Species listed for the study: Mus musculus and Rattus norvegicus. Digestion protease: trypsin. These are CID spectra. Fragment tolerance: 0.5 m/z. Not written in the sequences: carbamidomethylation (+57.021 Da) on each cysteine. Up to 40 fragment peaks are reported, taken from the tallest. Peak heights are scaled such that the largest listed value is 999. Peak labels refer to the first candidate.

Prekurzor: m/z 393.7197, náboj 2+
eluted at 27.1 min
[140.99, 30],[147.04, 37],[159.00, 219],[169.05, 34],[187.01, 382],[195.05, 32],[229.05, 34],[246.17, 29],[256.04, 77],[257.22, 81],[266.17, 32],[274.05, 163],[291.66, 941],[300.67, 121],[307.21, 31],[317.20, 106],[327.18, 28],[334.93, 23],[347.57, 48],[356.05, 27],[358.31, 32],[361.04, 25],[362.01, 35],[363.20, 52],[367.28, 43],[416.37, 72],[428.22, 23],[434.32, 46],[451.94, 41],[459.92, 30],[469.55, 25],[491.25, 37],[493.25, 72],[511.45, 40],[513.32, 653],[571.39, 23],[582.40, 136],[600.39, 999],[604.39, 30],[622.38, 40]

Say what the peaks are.
147.04 y1 +K; 317.20 y3 +GL; 416.37 y4 +V; 513.32 y5 +P; 257.22 y5^2+; 600.39 y6 +S; 300.67 y6^2+; 187.01 b2 +DA; 274.05 b3 +S; 582.40 y6-18; 291.66 y6-18^2+; 169.05 b2-18; 256.04 b3-18; 622.38 b7-18; 159.00 a2; 246.17 a3

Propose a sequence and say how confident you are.
#1 DASPVGLK [0.98]

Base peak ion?
m/z 600.39 = y6; the last 6 residues (SPVGLK), charge 1+.

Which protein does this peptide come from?
Voltage-dependent calcium channel gamma-4 subunit (Cacng4, Q9JJV4, Mus musculus), residues 257 to 264; it is shared, with other genes numbering 1.

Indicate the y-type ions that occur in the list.
y1, y3, y4, y5 and y6.

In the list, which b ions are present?
b2 and b3.